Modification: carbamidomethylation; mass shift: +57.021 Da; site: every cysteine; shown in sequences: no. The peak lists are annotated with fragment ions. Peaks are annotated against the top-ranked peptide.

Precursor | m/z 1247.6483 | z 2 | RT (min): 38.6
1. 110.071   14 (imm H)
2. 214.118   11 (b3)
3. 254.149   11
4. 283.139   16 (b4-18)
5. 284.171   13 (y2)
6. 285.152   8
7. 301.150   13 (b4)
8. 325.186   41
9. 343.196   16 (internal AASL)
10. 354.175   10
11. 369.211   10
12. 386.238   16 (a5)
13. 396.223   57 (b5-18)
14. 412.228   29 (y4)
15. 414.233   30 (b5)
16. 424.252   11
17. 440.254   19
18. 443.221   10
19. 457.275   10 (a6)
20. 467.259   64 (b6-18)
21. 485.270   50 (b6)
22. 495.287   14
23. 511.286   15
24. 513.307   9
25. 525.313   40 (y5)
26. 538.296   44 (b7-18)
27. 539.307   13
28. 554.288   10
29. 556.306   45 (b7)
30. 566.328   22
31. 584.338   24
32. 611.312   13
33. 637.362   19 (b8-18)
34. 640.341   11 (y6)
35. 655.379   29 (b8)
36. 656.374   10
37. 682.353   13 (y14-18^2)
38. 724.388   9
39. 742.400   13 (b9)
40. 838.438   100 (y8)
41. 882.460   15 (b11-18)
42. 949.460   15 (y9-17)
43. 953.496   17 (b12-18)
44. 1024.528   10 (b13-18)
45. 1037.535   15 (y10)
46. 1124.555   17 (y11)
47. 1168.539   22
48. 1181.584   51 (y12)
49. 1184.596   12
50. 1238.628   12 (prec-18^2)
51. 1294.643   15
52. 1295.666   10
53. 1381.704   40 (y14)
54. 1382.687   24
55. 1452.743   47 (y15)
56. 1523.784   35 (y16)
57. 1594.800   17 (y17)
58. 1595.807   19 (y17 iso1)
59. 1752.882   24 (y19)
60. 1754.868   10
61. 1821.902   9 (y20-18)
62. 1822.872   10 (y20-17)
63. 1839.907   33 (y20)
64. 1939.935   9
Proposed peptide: AAASLAAVSGTAAASLGSAQPTDLGAHK 99%
Chemical formula: C105H176N32O38
Calculated monoisotopic mass: 2493.2823 Da
Bonds covered: 19 of 27
Protein match: Interferon regulatory factor 2-binding protein 2 (IRF2BP2, Q7Z5L9)
Position in protein: 209-236
Neutral mass: 2493.282 Da

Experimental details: Taxon: Homo sapiens. Precursors were fragmented using HCD.